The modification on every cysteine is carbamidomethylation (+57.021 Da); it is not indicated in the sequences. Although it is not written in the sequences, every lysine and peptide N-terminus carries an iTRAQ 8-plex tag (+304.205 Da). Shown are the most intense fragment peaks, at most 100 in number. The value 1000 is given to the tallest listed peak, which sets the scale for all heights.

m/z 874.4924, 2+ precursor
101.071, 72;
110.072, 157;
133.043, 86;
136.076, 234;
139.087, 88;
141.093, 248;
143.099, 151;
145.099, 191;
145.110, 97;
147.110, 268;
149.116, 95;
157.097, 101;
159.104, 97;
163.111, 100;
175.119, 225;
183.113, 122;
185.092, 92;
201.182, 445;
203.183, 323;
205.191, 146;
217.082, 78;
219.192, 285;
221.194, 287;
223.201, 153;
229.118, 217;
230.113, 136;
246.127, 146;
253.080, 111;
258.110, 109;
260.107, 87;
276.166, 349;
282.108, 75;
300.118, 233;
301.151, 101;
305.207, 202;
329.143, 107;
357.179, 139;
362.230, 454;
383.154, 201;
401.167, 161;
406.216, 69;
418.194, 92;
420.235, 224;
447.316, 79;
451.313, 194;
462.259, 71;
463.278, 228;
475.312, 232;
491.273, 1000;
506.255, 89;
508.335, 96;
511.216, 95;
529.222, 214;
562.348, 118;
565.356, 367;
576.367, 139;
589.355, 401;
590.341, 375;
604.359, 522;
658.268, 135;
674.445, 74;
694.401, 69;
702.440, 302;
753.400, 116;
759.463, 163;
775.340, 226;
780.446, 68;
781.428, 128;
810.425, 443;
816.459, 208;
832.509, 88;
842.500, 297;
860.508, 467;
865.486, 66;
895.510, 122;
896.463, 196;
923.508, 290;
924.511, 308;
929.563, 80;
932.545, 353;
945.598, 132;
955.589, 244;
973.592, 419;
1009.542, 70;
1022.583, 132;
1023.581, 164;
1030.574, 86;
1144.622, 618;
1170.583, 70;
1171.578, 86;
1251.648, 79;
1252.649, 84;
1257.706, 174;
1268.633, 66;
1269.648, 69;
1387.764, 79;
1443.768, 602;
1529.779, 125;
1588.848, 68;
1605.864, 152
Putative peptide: GELPDTLLVTETR [high, 99%]
Mods: only the fixed ones
Molecular formula: C69[13C]7H130N19[15N]O26
Theoretical neutral mass: 1746.9670 Da
Precursor error: +1.8 ppm
Matched intensity: 22%
Bonds covered: 8 of 12
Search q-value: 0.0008
Source protein: Putative apolipoprotein D (C7M84_024402, A0A3R7MPG2)
Protein positions: 241-253
Species: Penaeus vannamei
Precursor neutral mass: 1746.970 Da
Peak identities: {"y(1)": 175.119, "y(2)": 276.166, "y(4)": 506.255, "y(8)": 932.545, "y(10)": 1144.622, "y(11)": 1257.706, "b(1)": 362.230, "b(2)": 491.273, "b(3)": 604.359, "b(7)": 1030.574, "a(2)": 463.278, "a(3)": 576.367, "p-H2O++": 865.486}

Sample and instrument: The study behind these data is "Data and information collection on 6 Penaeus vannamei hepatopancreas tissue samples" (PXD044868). The sample is from Penaeus vannamei. Proteins were subjected to digestion with trypsin. Instrument = Q Exactive HF.